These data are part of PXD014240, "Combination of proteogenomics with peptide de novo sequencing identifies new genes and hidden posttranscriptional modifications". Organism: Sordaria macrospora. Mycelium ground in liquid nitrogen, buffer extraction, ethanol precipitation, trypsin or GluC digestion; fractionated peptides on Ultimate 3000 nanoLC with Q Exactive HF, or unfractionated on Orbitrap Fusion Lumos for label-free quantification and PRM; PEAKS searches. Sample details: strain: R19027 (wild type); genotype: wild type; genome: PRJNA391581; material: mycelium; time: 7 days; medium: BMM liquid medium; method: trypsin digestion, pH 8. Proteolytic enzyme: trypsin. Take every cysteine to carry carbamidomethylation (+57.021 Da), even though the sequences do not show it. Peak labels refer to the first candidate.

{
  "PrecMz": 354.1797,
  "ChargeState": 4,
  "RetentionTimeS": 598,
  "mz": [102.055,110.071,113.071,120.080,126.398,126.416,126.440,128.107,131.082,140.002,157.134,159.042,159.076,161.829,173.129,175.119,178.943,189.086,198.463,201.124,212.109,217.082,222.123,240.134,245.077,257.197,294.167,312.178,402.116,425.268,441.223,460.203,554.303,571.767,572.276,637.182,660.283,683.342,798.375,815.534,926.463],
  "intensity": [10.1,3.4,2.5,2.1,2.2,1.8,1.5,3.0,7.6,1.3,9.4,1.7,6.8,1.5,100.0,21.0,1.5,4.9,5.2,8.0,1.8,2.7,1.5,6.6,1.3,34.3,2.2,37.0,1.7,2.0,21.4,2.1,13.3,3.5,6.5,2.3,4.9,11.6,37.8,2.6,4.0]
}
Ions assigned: y(1) = 175.119; y(2) = 312.178; y(3) = 441.223; y(4) = 554.303; y(5) = 683.342; y(6) = 798.375; y(7) = 926.463; y(9)²⁺ = 571.767; b(2) = 201.124; y(2)-H2O = 294.167; y(3)-H2O²⁺ = 212.109; a(2) = 173.129; int(AS-CO) = 131.082; int(AS) = 159.076; int(SE-CO) = 189.086; int(SE) = 217.082; int(DE) = 245.077; int(SEKD) = 460.203; imm. E = 102.055; imm. H = 110.071
Best candidate: SLASEKDELEHR
Confidence in the match: 0.99
Chemical formula: C58H96N18O23; Monoisotopic mass: 1412.6896 Da; Precursor error: +0.1 ppm; Explained intensity: 76%; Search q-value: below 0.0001; Source protein: GRIP domain-containing protein (SMACR_06837, A0A8S8ZL06); Observed mass: 1412.690 Da; Residues the ladder does not order: S1-L2, S4-E5